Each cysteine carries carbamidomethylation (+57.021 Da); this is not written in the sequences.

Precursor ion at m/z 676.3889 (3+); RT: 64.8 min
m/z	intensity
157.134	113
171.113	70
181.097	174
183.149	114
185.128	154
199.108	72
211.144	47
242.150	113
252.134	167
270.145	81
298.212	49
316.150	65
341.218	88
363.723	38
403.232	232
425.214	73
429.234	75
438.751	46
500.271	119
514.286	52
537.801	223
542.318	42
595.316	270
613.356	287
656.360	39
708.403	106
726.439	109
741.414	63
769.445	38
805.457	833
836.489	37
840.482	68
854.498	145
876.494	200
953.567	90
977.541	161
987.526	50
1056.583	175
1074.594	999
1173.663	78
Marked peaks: 425.214 [y3 +YSR], 595.316 [y5 +GI], 708.403 [y6 +I], 805.457 [y7 +P], 403.232 [y7^2], 876.494 [y8 +A], 438.751 [y8^2], 977.541 [y9 +T], 1074.594 [y10 +P], 537.801 [y10^2], 1173.663 [y11 +V], 185.128 [b2 +LA], 298.212 [b3 +L], 514.286 [b5 +TD], 613.356 [b6 +V], 726.439 [b7 +I], 854.498 [b8 +Q], 953.567 [b9 +V], 1056.583 [y10-H2O], 836.489 [b8-H2O], 157.134 [a2], 171.113 [int(IG)], 181.097 [int(PT-H2O)], 183.149 [int(PI-CO)], 199.108 [int(PT)], 211.144 [int(PI)], 242.150 [int(IQ)], 252.134 [int(PTA-H2O)], 270.145 [int(PTA)], 316.150 [int(TDV)], 341.218 [int(VIQ)], 429.234 [int(LTDV)]
Call: LALTDVIQVPTAPIGIYSR, firm, 99%
Calculated mass: 2026.1463 Da | Mass error: -0.7 ppm | Share of listed intensity explained: 92% | Bonds covered: 13 of 18 | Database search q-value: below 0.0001 | Source protein: Lipoprotein (H16_B2232, Q0JZ10) | Protein positions: 103-121 | Protein's organism: Cupriavidus necator | Precursor neutral mass: 2026.145 Da | Order taken from the database: L1-A2, T4-D5, G15-I16, Y17-R19

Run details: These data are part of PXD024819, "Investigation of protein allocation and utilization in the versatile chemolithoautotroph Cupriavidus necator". This one is from Cupriavidus necator H16. The sample: strain: H16 (DSM 428); genome: GCA_000009285.2; material: whole cells; setting: chemostat steady state; medium: minimal medium, ammonium limitation (fructose carbon source); dilution rate: 0.20 per hour. Cleavage enzyme: trypsin. Instrument: Q Exactive HF; fragmentation: HCD.